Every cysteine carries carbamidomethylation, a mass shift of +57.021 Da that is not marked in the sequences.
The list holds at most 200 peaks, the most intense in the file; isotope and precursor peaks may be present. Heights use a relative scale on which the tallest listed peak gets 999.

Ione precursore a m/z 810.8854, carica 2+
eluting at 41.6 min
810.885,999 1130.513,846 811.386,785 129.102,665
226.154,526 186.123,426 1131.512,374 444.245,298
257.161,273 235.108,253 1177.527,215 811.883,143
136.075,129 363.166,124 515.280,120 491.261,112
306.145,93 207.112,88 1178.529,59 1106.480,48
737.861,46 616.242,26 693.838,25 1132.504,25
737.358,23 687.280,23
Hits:
* YAAGKPACATDAPKAE (confidence 0.90)
Calculated mass: 1619.7614 Da | Explained intensity: 88% | Source protein: Retropepsin-like aspartic endopeptidase domain-containing protein (PP_2332, Q88KF8) | Residues whose order the peaks leave open: Y1-A2, P6-D11, P13-A15
Interpreted peaks:
810.885  prec(2+)
1130.513  y11
811.386  prec(2+) M+1
226.154  KP internal
186.123  GK internal
1131.512  y11 M+1
444.245  y4
257.161  AGK internal
235.108  b2
1177.527  b12
811.883  prec(2+) M+2
136.075  Imm-Y
363.166  b4
515.280  y5
491.261  b5
306.145  b3
207.112  a2
1178.529  b12 M+1
616.242  PACATD internal
693.838  y14(2+)
737.358  b15(2+)

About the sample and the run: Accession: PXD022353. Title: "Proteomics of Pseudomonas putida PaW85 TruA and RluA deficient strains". Sample organism: Pseudomonas putida KT2440. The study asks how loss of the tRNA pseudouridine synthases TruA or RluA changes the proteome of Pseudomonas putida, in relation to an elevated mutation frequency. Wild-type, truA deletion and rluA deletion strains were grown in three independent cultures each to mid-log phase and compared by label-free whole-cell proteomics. Recorded for this sample: strain: PaW85 (KT2440 isogenic); material: whole cells; genotype: truA deletion; medium: M9 glucose + casamino acids; time: mid-log phase. Cleaved with trypsin. MS used: LTQ Orbitrap XL.